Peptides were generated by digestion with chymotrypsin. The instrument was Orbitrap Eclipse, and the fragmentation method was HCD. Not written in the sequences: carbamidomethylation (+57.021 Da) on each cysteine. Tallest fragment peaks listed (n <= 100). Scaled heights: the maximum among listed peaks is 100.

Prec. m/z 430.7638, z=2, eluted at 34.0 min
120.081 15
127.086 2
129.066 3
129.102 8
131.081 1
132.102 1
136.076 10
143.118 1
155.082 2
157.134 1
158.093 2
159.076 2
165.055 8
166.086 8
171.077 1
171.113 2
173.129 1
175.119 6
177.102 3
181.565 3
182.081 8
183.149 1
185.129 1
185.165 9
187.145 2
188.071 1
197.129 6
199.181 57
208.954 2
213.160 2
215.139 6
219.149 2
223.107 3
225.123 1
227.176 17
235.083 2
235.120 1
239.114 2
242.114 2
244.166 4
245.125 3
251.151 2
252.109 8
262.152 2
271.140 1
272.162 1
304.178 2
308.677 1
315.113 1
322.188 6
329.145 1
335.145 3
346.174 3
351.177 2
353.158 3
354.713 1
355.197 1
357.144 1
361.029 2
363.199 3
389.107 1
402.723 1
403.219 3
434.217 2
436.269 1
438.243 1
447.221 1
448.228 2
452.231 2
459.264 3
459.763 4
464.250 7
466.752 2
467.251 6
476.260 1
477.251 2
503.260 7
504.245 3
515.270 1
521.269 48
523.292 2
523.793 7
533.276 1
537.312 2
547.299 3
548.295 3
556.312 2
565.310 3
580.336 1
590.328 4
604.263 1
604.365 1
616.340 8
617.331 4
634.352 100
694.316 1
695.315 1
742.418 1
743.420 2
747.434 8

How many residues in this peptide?
Residue count: 8.

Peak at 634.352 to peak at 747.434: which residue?
The observed gap, 113.082, agrees with the residue mass of leucine or isoleucine (L/I), 113.084.

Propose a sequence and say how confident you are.
LIIGTTSR
Match confidence: 0.99

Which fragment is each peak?
ion	m/z
y_1	175.119
y_2	262.152
y_3	363.199
y_4	464.250
y_5	521.269
y_6	634.352
y_7	747.434
b_2	227.176
y_1-17	158.093
y_2-17	245.125
y_3-17	346.174
y_4-17	447.221
y_5-18	503.260
y_5-17	504.245
y_6-18	616.340
y_6-17	617.331
y_6-18(2+)	308.677
a_2	199.181
int. GT-28	131.081
int. IG-28	143.118
int. GT	159.076
int. IG	171.113
int. IGT	272.162

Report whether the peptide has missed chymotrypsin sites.
Uncut after L1; total 1.

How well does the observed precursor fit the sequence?
Against the calculated m/z of 430.7636, the error is +0.4 ppm.

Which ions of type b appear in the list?
b2.

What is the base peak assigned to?
The signal at m/z 634.352 is annotated y_6: the last 6 residues (IGTTSR), charge 1+.